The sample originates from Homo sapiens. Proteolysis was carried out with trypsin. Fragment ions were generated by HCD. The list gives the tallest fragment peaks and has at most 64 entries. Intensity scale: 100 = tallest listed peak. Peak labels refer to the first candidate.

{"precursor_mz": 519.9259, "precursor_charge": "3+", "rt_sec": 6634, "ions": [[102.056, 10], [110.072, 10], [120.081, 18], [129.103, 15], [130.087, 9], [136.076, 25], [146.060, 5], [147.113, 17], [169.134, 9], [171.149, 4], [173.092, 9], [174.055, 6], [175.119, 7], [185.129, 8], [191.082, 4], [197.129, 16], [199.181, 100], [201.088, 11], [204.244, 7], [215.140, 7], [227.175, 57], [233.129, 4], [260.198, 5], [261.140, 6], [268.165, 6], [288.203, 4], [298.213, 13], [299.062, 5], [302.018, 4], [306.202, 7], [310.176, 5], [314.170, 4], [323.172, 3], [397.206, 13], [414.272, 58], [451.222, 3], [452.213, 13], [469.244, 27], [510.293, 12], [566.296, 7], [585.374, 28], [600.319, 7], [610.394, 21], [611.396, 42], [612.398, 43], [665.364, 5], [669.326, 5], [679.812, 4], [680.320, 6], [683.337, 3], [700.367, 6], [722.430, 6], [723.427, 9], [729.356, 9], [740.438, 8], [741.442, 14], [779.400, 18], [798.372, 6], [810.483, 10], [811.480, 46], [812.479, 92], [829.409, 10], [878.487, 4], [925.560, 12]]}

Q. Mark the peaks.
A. y1 = 147.113 | y2 = 310.176 | y3 = 397.206 | y4 = 510.293 | y5 = 700.367 | y6 = 829.409 | b4 = 469.244 | b5 = 566.296 | b6 = 729.356 | y1-H2O = 129.103 | y1-NH3 = 130.087 | y5-NH3 = 683.337 | b3-H2O = 323.172 | b4-NH3 = 452.213 | imm(E) = 102.056 | imm(Y) = 136.076

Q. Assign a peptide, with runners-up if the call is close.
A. KPDQPYEW(+3.99)LSYK (0.90)